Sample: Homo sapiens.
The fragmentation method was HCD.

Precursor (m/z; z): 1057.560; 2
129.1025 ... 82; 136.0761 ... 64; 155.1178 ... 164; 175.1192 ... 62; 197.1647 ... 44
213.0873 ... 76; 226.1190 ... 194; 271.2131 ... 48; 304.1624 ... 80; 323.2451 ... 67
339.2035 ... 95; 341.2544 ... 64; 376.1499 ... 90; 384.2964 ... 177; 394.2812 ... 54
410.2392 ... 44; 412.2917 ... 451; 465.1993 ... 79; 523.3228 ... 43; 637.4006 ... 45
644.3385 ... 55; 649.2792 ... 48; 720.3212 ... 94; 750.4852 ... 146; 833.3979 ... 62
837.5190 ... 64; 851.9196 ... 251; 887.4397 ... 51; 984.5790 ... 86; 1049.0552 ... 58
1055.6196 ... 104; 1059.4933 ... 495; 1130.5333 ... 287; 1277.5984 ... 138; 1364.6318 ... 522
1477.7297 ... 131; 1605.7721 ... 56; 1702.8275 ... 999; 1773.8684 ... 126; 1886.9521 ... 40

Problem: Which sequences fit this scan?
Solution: {"KVLAPQISFAPEIASEEER": "near certain, 99%"}

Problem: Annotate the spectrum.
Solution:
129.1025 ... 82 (?); 136.0761 ... 64 (?); 155.1178 ... 164 (?); 175.1192 ... 62 (y(1)); 197.1647 ... 44 (?)
213.0873 ... 76 (?); 226.1190 ... 194 (internal-PQ); 271.2131 ... 48 (?); 304.1624 ... 80 (y(2)); 323.2451 ... 67 (b(3)-H2O)
339.2035 ... 95 (internal-PQI); 341.2544 ... 64 (b(3)); 376.1499 ... 90 (?); 384.2964 ... 177 (a(4)); 394.2812 ... 54 (b(4)-H2O)
410.2392 ... 44 (internal-LAPQ); 412.2917 ... 451 (b(4)); 465.1993 ... 79 (?); 523.3228 ... 43 (?); 637.4006 ... 45 (b(6))
644.3385 ... 55 (internal-PQISFA); 649.2792 ... 48 (y(5)); 720.3212 ... 94 (y(6)); 750.4852 ... 146 (b(7)); 833.3979 ... 62 (y(7))
837.5190 ... 64 (b(8)); 851.9196 ... 251 (y(15)^2); 887.4397 ... 51 (y(16)^2); 984.5790 ... 86 (b(9)); 1049.0552 ... 58 (precursor-NH3^2)
1055.6196 ... 104 (b(10)); 1059.4933 ... 495 (y(9)); 1130.5333 ... 287 (y(10)); 1277.5984 ... 138 (y(11)); 1364.6318 ... 522 (y(12))
1477.7297 ... 131 (y(13)); 1605.7721 ... 56 (y(14)); 1702.8275 ... 999 (y(15)); 1773.8684 ... 126 (y(16)); 1886.9521 ... 40 (y(17))

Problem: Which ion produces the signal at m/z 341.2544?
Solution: You are looking at b(3) at m/z 341.2544, which corresponds to the first 3 residues (KVL), charge 1+.

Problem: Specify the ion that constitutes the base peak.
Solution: At m/z 1702.8275 the ion is y(15), which denotes the last 15 residues (PQISFAPEIASEEER), charge 1+.

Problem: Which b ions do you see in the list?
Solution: b3, b4, b6, b7, b8, b9 and b10.